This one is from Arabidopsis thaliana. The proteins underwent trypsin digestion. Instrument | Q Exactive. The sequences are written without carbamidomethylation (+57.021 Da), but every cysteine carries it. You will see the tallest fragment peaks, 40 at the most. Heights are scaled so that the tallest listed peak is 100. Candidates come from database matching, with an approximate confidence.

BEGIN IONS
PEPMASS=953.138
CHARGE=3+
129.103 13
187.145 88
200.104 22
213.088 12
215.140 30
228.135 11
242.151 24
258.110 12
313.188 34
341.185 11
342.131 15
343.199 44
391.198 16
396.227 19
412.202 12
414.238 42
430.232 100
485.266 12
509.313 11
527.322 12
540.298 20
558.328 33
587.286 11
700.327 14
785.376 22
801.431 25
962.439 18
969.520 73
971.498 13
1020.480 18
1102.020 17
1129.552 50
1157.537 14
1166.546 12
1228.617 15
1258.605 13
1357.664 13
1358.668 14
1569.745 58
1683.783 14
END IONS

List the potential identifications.
#1 TLQALQYVQENPDEVCPAGWKPGEK: 0.99

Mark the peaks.
430.232 y4, 558.328 y5, 801.431 y7, 969.520 y9, 485.266 y9^2, 1129.552 y10, 1228.617 y11, 1357.664 y12, 1569.745 y14, 785.376 y14^2, 1683.783 y15, 1020.480 y18^2, 1102.020 y19^2, 215.140 b2, 343.199 b3, 414.238 b4, 527.322 b5, 129.103 y1-H2O, 962.439 y17-NH3^2, 1157.537 y20-NH3^2, 396.227 b4-H2O, 509.313 b5-H2O, 187.145 a2, 200.104 int(QA), 213.088 int(PD), 228.135 int(VQ), 242.151 int(LQ), 258.110 int(QE), 313.188 int(LQA), 342.131 int(PDE), 391.198 int(QYV), 412.202 int(PAGW), 540.298 int(PAGWK), 1358.668 y12+i

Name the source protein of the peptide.
2-Cys peroxiredoxin BAS1-like, chloroplastic (At5g06290, Q9C5R8), residues 233 to 257; the same sequence is also encoded elsewhere (other genes: 3).